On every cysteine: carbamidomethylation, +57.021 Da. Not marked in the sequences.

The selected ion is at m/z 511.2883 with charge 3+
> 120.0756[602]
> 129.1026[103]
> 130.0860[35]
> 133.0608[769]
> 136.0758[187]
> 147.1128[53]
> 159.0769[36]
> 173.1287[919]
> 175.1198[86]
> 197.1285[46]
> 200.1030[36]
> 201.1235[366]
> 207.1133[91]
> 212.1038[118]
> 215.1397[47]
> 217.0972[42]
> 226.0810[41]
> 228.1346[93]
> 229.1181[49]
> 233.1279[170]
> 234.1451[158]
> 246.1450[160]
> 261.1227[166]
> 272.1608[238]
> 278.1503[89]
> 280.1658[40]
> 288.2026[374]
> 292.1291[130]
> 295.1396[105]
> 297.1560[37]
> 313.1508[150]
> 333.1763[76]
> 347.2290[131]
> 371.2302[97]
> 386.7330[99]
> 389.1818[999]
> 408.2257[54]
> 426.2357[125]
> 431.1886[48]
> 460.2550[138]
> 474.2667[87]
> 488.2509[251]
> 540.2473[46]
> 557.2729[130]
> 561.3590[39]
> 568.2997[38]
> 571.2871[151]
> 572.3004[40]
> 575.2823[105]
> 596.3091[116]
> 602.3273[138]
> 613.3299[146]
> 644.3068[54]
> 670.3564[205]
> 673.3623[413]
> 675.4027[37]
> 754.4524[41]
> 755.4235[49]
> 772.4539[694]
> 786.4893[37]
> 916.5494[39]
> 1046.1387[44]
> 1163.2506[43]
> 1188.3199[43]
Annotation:
| m/z | ion |
|---|---|
| 147.1128 | y1 +K |
| 234.1451 | y2 +S |
| 347.2290 | y3 +I |
| 561.3590 | y5 +TI |
| 675.4027 | y6 +N |
| 772.4539 | y7 +P |
| 386.7330 | y7 2+ |
| 159.0769 | b2 +TG |
| 272.1608 | b3 +L |
| 371.2302 | b4 +V |
| 613.3299 | b6 +QN |
| 129.1026 | y1-H2O |
| 130.0860 | y1-NH3 |
| 754.4524 | y7-H2O |
| 755.4235 | y7-NH3 |
| 596.3091 | b6-NH3 |
Leading candidate: TGLVQNFPNTIISK
ID confidence: 99%
PTMs: none
Explained intensity: 20%
From protein: Merozoite surface protein 1 (MSP1, Q8I0U8)
Taxon: Plasmodium falciparum
Observed mass: 1530.843 Da
Termini: one end was not made by the enzyme
Stretches of unproven order: T1-G2, Q5-N6, T10-I11

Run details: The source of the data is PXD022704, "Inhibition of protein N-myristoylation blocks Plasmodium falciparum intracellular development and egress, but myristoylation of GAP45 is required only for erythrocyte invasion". The origin of the sample is Plasmodium falciparum 3D7. Saponin-lysed parasites; YnMyr-labelled proteins clicked to AzTB biotin, neutravidin-enriched, reduced, alkylated, on-bead trypsin digested, StageTip desalted; nanoLC C18 50 cm, Q Exactive DDA HCD, label-free quantification. Conditions of this sample: strain: 3D7; material: schizont-stage parasites (saponin-lysed infected erythrocytes); treatment: vehicle (DMSO); time: 11 hours labelling, 34 to 45 hours post-invasion; medium: RPMI 1640 with Albumax II; extract: YnMyr-labelled proteins, neutravidin enriched. The protease here was trypsin. Recorded on Q Exactive.